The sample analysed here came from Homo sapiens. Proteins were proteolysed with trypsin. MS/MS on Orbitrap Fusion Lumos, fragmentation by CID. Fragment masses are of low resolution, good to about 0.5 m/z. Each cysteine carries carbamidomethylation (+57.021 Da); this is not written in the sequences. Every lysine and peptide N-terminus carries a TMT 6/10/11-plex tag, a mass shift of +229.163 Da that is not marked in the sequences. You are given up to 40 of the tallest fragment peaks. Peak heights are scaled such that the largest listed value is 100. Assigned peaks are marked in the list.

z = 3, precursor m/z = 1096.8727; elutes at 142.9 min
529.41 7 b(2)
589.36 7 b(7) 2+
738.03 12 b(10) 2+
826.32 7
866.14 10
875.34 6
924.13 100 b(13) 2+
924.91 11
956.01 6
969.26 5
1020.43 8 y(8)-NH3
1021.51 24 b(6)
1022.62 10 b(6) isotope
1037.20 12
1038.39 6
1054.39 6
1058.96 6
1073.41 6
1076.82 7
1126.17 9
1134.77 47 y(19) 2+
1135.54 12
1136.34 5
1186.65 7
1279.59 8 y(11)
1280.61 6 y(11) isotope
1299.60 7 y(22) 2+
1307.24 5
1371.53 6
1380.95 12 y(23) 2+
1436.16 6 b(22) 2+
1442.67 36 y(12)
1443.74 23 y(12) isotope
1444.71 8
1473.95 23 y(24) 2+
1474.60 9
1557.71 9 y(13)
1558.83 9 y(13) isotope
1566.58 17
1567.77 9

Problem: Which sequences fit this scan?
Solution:
  LWYTLDRAPEAWDYGQGFVNEEMIR (prob. 0.99)

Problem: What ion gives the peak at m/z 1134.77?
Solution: At m/z 1134.77: y(19) 2+, corresponding to the last 19 residues (RAPEAWDYGQGFVNEEMIR), charge 2+.